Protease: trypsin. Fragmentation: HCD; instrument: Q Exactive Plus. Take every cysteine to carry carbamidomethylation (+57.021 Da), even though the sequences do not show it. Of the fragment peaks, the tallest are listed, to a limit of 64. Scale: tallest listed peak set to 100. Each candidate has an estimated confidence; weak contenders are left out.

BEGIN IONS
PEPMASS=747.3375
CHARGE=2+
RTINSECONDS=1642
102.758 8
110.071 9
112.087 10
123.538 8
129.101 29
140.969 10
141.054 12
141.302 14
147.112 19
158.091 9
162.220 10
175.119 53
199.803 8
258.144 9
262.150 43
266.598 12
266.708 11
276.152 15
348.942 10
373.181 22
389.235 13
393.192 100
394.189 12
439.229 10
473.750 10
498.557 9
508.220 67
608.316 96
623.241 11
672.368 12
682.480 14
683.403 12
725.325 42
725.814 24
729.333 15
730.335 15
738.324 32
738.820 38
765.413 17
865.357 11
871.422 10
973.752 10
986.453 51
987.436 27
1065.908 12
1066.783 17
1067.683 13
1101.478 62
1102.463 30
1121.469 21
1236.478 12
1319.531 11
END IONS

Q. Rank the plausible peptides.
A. TRDQQELDDSMR
ID confidence: firm

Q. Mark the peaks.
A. 175.119 y(1), 393.192 y(3), 508.220 y(4), 623.241 y(5), 865.357 y(7), 1121.469 y(9), 373.181 b(3), 871.422 b(7), 986.453 b(8), 1101.478 b(9), 1319.531 b(11), 158.091 y(1)-NH3, 738.324 parent-H2O^2+, 738.820 parent-NH3^2+, 112.087 imm(R-NH3)

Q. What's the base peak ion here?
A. mz=393.192; ion=y(3); description=the last 3 residues (SMR), charge 1+

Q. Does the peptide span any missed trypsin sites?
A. Missed after R2; count 1.